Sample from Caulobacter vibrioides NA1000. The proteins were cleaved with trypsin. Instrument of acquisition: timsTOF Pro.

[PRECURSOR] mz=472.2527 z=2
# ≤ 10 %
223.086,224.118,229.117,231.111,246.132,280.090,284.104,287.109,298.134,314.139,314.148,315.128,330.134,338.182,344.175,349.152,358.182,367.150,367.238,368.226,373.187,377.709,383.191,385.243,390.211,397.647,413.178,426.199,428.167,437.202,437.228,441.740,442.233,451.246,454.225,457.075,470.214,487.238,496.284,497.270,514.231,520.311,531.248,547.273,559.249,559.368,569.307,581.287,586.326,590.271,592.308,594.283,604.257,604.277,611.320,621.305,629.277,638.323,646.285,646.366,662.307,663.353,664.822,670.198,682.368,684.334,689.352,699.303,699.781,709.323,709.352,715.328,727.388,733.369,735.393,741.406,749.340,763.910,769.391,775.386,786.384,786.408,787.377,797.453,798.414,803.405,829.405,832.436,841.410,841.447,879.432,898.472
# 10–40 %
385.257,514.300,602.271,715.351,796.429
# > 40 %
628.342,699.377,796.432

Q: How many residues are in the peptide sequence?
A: It contains 8 residues.

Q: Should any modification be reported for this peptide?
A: No reportable modification.

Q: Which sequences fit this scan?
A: {"FPANEPLR": "99%"}

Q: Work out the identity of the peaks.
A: 699.377 = y6, 628.342 = y5, 796.432 = y7, 385.257 = y3, 514.300 = y4, 368.226 = y3-NH3, 559.249 = b5, 611.320 = y5-NH3, 497.270 = y4-NH3, 413.178 = b4-NH3, 390.211 = y7-NH3 2+, 769.391 = b7, 496.284 = y4-H2O, 315.128 = int. ANE

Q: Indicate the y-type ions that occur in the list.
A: y3, y4, y5, y6 and y7.